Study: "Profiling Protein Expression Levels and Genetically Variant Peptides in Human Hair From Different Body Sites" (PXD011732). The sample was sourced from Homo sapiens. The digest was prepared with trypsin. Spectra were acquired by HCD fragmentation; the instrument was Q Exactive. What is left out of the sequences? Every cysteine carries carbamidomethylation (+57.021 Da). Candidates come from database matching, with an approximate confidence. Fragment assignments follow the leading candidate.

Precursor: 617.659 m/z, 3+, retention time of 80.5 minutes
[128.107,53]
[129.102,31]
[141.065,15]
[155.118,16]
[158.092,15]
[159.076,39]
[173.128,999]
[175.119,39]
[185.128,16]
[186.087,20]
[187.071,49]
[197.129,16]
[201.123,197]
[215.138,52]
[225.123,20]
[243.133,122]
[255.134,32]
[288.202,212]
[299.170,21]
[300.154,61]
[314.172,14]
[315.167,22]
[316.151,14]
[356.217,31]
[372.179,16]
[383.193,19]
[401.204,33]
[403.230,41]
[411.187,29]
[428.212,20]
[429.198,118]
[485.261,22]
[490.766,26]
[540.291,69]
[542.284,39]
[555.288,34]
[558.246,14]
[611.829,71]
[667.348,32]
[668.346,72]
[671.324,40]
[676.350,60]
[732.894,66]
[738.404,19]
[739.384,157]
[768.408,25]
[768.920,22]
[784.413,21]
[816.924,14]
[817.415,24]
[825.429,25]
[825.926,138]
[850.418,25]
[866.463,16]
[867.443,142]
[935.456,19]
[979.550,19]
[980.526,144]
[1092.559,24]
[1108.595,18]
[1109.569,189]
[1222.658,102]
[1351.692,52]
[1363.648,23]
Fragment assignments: 175.119 = y1, 288.202 = y2, 403.230 = y3, 540.291 = y4, 668.346 = y5, 739.384 = y6, 867.443 = y7, 980.526 = y8, 490.766 = y8 2+, 1109.569 = y9, 555.288 = y9 2+, 1222.658 = y10, 611.829 = y10 2+, 1351.692 = y11, 676.350 = y11 2+, 732.894 = y12 2+, 768.408 = y13 2+, 825.926 = y14 2+, 201.123 = b2, 316.151 = b3, 158.092 = y1-NH3, 850.418 = y7-NH3, 667.348 = y11-H2O 2+, 816.924 = y14-H2O 2+, 817.415 = y14-NH3 2+, 173.128 = a2, 159.076 = int N(deam)A-CO, 185.128 = int AL, 187.071 = int N(deam)A, 215.138 = int LE-CO, 225.123 = int LE-H2O, 243.133 = int LE, 300.154 = int N(deam)AL, 314.172 = int ALE, 356.217 = int LEI, 372.179 = int EIE, 429.198 = int N(deam)ALE, 485.261 = int LEIE
Sequence: TVN(deam)ALEIELQAQHN(deam)LR - firm, 99%
Molecular formula: C79H131N23O28
Intensity explained: 85%
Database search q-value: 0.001
Precursor neutral mass: 1849.955 Da